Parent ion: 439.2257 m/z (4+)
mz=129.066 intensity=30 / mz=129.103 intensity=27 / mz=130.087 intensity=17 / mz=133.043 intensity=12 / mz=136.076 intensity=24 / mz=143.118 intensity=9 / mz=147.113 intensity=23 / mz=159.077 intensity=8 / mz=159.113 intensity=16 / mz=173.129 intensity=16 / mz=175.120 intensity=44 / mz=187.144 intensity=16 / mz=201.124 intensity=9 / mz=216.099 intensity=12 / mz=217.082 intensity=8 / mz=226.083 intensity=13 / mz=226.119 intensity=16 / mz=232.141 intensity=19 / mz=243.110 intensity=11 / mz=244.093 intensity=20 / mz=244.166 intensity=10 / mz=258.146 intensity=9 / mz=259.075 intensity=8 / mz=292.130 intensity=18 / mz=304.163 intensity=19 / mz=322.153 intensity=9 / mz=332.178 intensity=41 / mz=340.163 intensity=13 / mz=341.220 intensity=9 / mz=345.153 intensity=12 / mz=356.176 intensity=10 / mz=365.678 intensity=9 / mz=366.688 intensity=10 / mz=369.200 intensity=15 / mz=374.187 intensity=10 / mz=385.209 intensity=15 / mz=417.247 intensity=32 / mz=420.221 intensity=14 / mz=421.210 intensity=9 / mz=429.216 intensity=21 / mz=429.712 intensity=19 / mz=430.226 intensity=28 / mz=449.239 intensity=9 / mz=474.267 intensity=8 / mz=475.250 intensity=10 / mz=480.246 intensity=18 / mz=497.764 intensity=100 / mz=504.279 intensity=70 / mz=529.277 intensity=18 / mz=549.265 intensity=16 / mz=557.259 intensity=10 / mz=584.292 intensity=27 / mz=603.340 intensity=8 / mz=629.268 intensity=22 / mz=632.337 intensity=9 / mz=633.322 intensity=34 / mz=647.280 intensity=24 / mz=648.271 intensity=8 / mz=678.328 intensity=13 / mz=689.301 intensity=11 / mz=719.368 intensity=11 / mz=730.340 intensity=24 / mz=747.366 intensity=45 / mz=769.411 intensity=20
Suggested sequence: TTHYGSLPQK[Carbamidomethyl]SQHGR [0.90]
Monoisotopic mass: 1752.8656 Da | Mass error: +4.6 ppm | Matched intensity: 37% | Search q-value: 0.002 | Protein match: Myelin basic protein (Mbp, P04370) | Location: 196-210 | Residues the ladder does not order: T1-H3, Y4-S6, S11-Q12
Assignments: 136.076 (imm. Y); 175.120 (y1); 232.141 (y2); 243.110 (b4-H2O^2); 258.146 (int GSL); 322.153 (b3-H2O); 332.178 (y8^3); 340.163 (b3); 369.200 (y3); 385.209 (y6^2); 421.210 (int YGSL); 429.216 (b8^2); 449.239 (y7^2); 497.764 (y8^2); 529.277 (int QK[Carbamidomethyl]SQ); 584.292 (y5); 629.268 (b6-H2O); 647.280 (b6); 769.411 (y6)

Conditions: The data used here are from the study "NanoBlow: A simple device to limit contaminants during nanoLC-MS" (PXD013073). Sample source (organism): Mus musculus. Experimental condition: material: brain tryptic digest; dose: 100 ng peptide injected. Cleaved with trypsin. Instrument used: Q Exactive. Fragmentation used: HCD.